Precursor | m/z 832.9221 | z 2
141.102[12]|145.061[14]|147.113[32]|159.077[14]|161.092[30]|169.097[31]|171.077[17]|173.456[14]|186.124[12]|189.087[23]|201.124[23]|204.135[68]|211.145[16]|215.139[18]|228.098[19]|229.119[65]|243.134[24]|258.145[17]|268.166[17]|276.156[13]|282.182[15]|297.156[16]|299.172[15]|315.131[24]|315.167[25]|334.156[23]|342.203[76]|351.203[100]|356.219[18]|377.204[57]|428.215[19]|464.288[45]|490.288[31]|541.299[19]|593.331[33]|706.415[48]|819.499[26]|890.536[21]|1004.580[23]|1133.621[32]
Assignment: no confident match
Measured neutral mass: 1663.830 Da

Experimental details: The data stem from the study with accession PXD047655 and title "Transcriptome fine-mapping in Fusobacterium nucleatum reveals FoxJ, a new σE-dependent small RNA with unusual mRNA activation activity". The sample analysed here came from Fusobacterium nucleatum subsp. nucleatum ATCC 23726. Sample details: strain: ATCC 23726; material: cells; genome: NZ_CP028109.1. The digest was prepared with trypsin. Instrument: Orbitrap Fusion (fragmentation by HCD).